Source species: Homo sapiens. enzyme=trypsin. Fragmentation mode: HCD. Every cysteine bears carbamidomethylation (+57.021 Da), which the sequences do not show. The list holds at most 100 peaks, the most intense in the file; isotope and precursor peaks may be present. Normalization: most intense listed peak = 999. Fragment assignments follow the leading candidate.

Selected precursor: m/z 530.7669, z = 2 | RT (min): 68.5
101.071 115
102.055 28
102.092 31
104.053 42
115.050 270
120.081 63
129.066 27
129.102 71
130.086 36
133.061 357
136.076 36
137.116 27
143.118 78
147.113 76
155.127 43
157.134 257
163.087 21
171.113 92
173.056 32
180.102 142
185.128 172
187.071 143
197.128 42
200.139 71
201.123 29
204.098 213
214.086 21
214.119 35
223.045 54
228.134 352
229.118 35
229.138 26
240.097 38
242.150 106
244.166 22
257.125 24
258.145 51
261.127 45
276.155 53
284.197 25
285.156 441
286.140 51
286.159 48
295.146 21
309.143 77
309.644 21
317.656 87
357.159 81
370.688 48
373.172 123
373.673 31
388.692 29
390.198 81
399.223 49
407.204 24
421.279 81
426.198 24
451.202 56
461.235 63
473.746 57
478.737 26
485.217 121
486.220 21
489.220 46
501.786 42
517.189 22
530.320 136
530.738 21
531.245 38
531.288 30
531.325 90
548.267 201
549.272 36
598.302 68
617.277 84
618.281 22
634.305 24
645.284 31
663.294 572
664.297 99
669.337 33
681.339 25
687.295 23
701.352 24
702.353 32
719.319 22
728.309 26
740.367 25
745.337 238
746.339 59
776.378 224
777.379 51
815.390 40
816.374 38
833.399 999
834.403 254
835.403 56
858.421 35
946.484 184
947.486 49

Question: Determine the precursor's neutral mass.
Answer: The m/z less the proton mass (1.00728), all multiplied by 2, is 1059.519 Da.

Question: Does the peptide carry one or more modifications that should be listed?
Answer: Yes, it bears carbamylation on the N-terminus.

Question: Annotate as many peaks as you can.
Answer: y1 +K (147.113); y2 +E (276.155); y3 +N (390.198); y4 +A (461.235); y5 +S (548.267); y6 +D (663.294); y7 +L (776.378); y7^2 (388.692); y8 +G (833.399); y9 +L (946.484); y9^2 (473.746); b1 +[+43.0058]-A (115.050); b2 +L (228.134); b3 +G (285.156); y1-H2O (129.102); y1-NH3 (130.086); y2-H2O (258.145); y3-NH3 (373.172); y6-H2O (645.284); y8-H2O (815.390); y8-NH3 (816.374); a2 (200.139); internal LG-CO (143.118); internal LG (171.113); internal LD-CO (201.123); internal LD (229.118); internal LGL (284.197); internal GLD (286.140); internal LGLD (399.223); imm. E (102.055); b2+i (229.138); b3+i (286.159); y5+i (549.272); y6+i (664.297); y7+i (777.379); y8+i (834.403); y8+2i (835.403); y9+i (947.486)

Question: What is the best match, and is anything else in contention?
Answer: [+43.0058]-ALGLDSANEK
P(correct): 0.99
Not ruled out: none in contention

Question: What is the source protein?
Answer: Peptidyl-prolyl cis-trans isomerase FKBP5 (FKBP5, Q13451), residues 343 to 352.

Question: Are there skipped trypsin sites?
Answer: Zero.

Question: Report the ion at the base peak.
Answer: The peak at m/z 833.399 comes from y8, that is, the last 8 residues (GLDSANEK), charge 1+.

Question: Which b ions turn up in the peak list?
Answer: b1, b2 and b3.